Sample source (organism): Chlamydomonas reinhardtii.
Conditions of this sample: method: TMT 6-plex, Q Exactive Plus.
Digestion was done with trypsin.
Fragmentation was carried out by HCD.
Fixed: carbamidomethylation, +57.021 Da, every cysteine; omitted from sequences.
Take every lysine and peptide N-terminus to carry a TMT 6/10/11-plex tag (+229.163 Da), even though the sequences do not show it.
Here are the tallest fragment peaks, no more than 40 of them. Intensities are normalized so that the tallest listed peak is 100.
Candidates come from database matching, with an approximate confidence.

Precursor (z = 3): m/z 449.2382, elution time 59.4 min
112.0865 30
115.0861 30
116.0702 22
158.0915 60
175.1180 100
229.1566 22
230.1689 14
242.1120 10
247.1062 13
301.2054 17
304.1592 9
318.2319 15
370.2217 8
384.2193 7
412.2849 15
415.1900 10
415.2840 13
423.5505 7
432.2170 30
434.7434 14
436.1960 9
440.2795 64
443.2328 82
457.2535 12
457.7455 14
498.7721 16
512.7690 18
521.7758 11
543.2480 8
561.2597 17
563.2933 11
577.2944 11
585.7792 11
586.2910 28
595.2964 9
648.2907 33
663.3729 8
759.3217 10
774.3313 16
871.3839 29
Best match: ARP[+15.9949]QSEQER, 0.75; else something unlisted, 0.25
Observed mass: 1344.693 Da
What each peak is: imm(R-NH3) 112.0865 | y1-NH3 158.0915 | y1 175.1180 | b2 2+ 229.1566 | whole tag 230.1689 | internal P[+15.9949]Q 242.1120 | b1 301.2054 | y2 304.1592 | b5-H2O 2+ 384.2193 | y3-NH3 415.1900 | y3 432.2170 | y7-H2O 2+ 436.1960 | b2-NH3 440.2795 | parent-H2O 3+ 443.2328 | b6 2+ 457.7455 | b7-H2O 2+ 512.7690 | b7 2+ 521.7758 | y4-H2O 543.2480 | y4 561.2597 | b8-H2O 2+ 577.2944 | b8 2+ 586.2910 | y5 648.2907 | y6-NH3 759.3217 | y7-H2O 871.3839